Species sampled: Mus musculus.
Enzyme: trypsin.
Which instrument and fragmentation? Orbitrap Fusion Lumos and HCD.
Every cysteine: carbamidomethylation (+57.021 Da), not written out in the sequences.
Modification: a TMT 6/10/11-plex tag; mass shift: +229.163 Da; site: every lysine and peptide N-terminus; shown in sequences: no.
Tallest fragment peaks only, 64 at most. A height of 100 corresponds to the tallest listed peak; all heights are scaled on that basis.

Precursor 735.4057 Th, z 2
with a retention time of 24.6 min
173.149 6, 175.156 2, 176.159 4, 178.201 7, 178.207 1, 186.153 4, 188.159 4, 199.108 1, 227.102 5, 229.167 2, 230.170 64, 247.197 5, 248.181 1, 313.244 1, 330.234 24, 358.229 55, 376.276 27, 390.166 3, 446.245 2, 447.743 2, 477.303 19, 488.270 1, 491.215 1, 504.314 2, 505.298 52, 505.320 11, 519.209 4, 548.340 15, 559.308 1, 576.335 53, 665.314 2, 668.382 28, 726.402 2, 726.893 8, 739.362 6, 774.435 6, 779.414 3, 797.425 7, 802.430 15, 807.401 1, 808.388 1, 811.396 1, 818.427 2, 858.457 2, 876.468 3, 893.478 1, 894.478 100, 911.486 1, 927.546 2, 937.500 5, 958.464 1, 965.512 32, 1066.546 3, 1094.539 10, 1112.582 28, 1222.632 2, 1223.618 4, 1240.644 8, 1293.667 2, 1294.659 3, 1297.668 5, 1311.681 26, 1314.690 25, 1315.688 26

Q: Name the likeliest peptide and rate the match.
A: QFAPEYEK
How sure: firm, 99%
Also possible: none

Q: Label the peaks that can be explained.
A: 894.478 [y5], 230.170 [cleaved tag], 358.229 [b1], 576.335 [b3], 505.298 [b2], 965.512 [y6], 1112.582 [y7], 668.382 [y3], 376.276 [y1], 330.234 [a1], 477.303 [a2], 802.430 [b5], 548.340 [a3], 505.320 [y2], 1094.539 [b7], 726.893 [precursor-NH3 2+], 797.425 [y4], 774.435 [a5], 227.102 [internal-PE], 519.209 [internal-PEYE], 876.468 [y5-H2O], 779.414 [y4-H2O], 390.166 [internal-PEY], 1066.546 [a7], 726.402 [precursor-H2O 2+], 447.743 [y5 2+], 199.108 [internal-PE-CO], 559.308 [b3-NH3], 488.270 [b2-NH3]

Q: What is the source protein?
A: Protein disulfide-isomerase A4 (Pdia4, P08003), residues 89 to 96.

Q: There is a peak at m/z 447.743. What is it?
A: That peak, m/z 447.743, is y5 2+: the last 5 residues (PEYEK), charge 2+.

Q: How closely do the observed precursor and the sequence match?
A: Error 0.0 ppm vs. calculated m/z 735.4057.

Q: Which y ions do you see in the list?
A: y1, y2, y3, y4, y5, y6 and y7.